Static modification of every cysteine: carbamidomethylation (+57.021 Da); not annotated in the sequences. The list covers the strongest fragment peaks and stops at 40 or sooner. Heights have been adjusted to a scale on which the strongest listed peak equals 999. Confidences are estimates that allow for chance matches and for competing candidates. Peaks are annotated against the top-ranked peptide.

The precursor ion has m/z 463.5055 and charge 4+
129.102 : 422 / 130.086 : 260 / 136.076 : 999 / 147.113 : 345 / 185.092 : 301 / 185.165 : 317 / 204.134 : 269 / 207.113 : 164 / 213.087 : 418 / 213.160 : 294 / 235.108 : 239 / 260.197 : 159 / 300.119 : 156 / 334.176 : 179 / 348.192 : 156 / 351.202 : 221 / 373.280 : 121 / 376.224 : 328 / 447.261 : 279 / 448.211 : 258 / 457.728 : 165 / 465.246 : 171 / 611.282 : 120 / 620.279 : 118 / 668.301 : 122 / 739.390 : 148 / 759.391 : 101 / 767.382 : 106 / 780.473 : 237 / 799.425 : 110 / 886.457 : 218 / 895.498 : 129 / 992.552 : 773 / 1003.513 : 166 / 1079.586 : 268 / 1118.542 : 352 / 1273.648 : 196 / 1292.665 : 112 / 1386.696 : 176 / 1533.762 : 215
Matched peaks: 129.102 -> y1-H2O; 130.086 -> y1-NH3; 136.076 -> imm(Y); 147.113 -> y1; 185.092 -> int SP; 185.165 -> a2; 207.113 -> int YA-CO; 213.087 -> int PD; 213.160 -> b2; 235.108 -> int YA; 260.197 -> y2; 300.119 -> int PDS; 334.176 -> int VYA; 348.192 -> int YAL; 373.280 -> y3; 376.224 -> b3; 447.261 -> b4; 620.279 -> int PDGNHV; 780.473 -> y7; 895.498 -> y8; 992.552 -> y9; 1079.586 -> y10; 1273.648 -> y12-H2O
Interpretation: IVYALPDSPDGNHVLLK (prob. 0.99)
Chemical formula: C85H135N21O25
Explained intensity: 69%
Bond coverage: 10 of 16
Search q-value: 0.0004
Source protein: PurE domain-containing protein (NEMVEDRAFT_v1g142804, A7T273)
Protein positions: 14-30
Stretches of unproven order: I1-V2, L5-D7, G11-V14

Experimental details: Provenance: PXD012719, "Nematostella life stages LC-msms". Biological source: Nematostella vectensis. Digestion protease: trypsin. Recorded on Q Exactive. Processing: isotope clusters collapsed and converted to charge 1; other peaks left as measured.